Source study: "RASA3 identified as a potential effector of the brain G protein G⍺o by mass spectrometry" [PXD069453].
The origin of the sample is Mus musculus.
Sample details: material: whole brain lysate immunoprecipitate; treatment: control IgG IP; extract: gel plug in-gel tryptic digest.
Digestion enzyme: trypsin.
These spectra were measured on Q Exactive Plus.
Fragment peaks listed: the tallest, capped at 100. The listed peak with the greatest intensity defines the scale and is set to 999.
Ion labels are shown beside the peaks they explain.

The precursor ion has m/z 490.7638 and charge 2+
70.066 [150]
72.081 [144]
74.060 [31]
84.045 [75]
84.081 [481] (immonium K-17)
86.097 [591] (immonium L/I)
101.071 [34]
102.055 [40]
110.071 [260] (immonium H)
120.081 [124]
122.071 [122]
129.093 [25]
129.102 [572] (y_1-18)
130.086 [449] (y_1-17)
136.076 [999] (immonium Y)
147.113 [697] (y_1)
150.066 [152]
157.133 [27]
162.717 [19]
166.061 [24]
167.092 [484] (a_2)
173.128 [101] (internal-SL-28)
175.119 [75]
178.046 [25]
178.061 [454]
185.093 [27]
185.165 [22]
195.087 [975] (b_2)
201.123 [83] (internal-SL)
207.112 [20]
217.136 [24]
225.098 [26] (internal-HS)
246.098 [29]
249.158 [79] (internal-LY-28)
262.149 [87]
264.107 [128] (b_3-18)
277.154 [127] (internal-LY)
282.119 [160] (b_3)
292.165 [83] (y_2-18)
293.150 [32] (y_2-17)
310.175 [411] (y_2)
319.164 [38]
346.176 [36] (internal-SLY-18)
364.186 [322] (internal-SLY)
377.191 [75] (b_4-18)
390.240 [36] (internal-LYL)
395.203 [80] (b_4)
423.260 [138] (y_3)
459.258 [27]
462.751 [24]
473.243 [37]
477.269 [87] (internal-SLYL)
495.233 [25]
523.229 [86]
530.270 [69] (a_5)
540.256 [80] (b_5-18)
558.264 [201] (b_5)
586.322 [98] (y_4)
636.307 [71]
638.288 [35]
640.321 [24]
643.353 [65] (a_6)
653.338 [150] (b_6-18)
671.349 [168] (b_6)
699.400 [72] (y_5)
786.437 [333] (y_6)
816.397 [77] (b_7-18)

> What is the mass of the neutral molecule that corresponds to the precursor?
The value is 979.513 Da, the product of (m/z − 1.00728) and 2.

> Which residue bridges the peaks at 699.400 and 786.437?
The match is serine (S): gap 87.037, residue mass 87.032.

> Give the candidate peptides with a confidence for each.
  GHSLYLYK [very high, 99%]

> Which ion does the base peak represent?
The ion immonium Y gives the peak at m/z 136.076; it corresponds to the immonium ion of tyrosine.

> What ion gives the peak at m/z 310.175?
What appears at m/z 310.175 is y_2, namely the last 2 residues (YK), charge 1+.

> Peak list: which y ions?
y1, y2, y3, y4, y5 and y6.